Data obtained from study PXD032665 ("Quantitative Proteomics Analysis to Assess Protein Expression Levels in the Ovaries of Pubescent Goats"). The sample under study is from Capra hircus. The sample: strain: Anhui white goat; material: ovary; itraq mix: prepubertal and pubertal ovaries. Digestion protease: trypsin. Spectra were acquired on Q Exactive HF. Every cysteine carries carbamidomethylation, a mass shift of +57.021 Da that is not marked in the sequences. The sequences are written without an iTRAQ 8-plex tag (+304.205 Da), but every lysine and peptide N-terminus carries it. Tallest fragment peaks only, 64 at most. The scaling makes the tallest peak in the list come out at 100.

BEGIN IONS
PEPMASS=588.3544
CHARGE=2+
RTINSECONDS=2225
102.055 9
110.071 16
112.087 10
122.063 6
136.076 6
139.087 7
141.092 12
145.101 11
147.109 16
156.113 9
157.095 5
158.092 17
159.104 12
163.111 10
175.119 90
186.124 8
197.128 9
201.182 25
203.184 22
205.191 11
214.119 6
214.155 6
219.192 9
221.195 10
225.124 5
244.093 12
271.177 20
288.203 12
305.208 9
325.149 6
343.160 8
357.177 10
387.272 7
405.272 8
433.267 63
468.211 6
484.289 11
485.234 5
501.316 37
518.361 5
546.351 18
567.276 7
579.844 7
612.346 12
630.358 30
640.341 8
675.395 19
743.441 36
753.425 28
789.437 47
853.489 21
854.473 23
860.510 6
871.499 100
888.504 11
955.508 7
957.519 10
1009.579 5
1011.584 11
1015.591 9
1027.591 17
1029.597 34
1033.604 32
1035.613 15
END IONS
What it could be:
1. QIENVLR | 99%
Mass error: -2.9 ppm
Matched intensity: 58%
Bond coverage: 6 of 6
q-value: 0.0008
Measured neutral mass: 1174.694 Da
Order taken from the database: none
Peaks accounted for: 102.055 -> immonium E, 112.087 -> immonium R-NH3, 158.092 -> y1-NH3, 175.119 -> y1, 186.124 -> internal NV-CO, 214.119 -> internal NV, 244.093 -> internal EN, 271.177 -> y2-NH3, 288.203 -> y2, 325.149 -> internal ENV-H2O, 343.160 -> internal ENV, 357.177 -> internal IEN, 387.272 -> y3, 405.272 -> a1, 433.267 -> b1, 484.289 -> y4-NH3, 501.316 -> y4, 518.361 -> a2, 546.351 -> b2, 579.844 -> p-NH3(2+), 612.346 -> y5-H2O, 630.358 -> y5, 675.395 -> b3, 743.441 -> y6, 789.437 -> b4, 860.510 -> a5, 871.499 -> b5-NH3, 888.504 -> b5